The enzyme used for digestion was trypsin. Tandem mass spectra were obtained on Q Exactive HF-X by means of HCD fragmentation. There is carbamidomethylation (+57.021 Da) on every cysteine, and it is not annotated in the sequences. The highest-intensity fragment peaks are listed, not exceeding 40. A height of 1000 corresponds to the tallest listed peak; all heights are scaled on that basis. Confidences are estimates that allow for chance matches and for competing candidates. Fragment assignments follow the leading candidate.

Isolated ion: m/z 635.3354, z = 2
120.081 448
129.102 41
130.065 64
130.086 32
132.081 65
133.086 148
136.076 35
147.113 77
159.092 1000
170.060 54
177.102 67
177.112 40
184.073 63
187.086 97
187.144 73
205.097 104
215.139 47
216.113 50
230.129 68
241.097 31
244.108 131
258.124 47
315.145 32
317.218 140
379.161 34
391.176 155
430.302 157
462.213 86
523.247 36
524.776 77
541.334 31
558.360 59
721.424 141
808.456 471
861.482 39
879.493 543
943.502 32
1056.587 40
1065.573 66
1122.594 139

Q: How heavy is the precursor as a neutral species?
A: Mass (neutral) 1268.656 Da, computed as (m/z − 1.00728) × 2.

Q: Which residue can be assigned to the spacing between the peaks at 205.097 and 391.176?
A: Gap of 186.079 observed, consistent with residue mass 186.079 for tryptophan (W).

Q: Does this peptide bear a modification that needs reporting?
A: None.

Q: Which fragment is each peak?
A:
m/z 147.113: y1+
m/z 317.218: y3+
m/z 430.302: y4+
m/z 558.360: y5+
m/z 721.424: y6+
m/z 808.456: y7+
m/z 879.493: y8+
m/z 1065.573: y9+
m/z 1122.594: y10+
m/z 205.097: b2+
m/z 391.176: b3+
m/z 462.213: b4+
m/z 129.102: y1-H2O+
m/z 130.086: y1-NH3+
m/z 541.334: y5-NH3+
m/z 861.482: y8-H2O+
m/z 524.776: y9-NH3++
m/z 187.086: b2-H2O+
m/z 177.102: a2+
m/z 216.113: internal-GW-CO
m/z 230.129: internal-WA-CO
m/z 244.108: internal-GW
m/z 258.124: internal-WA
m/z 315.145: internal-GWA
m/z 379.161: internal-SYQ
m/z 120.081: imm F
m/z 136.076: imm Y
m/z 159.092: imm W

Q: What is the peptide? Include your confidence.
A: FGWASYQLGLK
Certainty: 0.99

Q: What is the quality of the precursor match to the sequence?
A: Theoretical m/z = 635.3350, thus error = +0.7 ppm.

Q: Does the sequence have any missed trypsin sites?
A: Zero missed sites.

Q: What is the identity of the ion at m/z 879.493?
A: Peak at m/z 879.493, assigned y8+: the last 8 residues (ASYQLGLK), charge 1+.

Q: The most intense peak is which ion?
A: Assignment for m/z 159.092: imm W, i.e. the immonium ion of tryptophan.